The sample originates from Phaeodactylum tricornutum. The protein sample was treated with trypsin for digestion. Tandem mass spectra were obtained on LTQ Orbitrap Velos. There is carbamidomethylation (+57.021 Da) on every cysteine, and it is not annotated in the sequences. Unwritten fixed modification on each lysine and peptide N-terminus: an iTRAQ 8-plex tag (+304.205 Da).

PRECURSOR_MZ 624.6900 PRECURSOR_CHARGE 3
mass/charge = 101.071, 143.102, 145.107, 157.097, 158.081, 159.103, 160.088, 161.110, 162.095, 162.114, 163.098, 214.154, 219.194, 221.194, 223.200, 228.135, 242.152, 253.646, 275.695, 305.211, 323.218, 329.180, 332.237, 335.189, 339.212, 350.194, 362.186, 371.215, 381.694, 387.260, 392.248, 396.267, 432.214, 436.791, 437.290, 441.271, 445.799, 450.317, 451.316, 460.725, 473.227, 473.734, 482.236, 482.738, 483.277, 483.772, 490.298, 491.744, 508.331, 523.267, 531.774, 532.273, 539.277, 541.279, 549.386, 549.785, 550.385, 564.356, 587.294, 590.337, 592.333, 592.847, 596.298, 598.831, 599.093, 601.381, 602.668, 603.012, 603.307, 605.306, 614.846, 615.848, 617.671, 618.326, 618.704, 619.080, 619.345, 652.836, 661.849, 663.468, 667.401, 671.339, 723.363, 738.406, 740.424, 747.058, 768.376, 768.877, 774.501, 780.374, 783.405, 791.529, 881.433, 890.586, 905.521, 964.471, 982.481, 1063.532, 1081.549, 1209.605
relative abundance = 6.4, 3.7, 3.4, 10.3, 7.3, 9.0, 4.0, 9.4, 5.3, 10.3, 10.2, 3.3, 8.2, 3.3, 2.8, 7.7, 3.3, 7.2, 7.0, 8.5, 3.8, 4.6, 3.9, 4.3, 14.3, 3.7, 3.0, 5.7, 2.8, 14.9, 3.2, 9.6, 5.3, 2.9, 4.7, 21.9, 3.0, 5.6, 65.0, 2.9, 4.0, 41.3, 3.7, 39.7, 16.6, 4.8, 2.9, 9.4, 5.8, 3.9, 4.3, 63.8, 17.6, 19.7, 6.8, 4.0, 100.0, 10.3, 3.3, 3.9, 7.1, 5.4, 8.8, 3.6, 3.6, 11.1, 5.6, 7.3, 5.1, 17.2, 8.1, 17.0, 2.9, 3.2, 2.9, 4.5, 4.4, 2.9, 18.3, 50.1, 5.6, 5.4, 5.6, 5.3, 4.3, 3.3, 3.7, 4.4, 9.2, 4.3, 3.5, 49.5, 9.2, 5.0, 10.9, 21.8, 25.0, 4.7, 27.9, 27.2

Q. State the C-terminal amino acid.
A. That is lysine (K).

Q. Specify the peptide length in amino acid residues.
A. Its length is 12 residues.

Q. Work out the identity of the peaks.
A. imm(Q) 101.071, VQ internal 228.135, y2 2+ 275.695, whole tag 305.211, TVQ internal 329.180, y3 2+ 332.237, b1 392.248, y4 2+ 396.267, y5-NH3 2+ 437.290, y5 2+ 445.799, y1 451.316, b2 539.277, y2 550.385, b3-H2O 618.326, y3 663.468, y10 2+ 667.401, b4 723.363, y4-NH3 774.501, b5 780.374, y4 791.529, b6 881.433, y5 890.586, b7-H2O 964.471, b7 982.481, b8-H2O 1063.532, b8 1081.549, b9 1209.605

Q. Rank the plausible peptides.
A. SM[Oxidation]PSGTTVQIVK (confidence 0.99)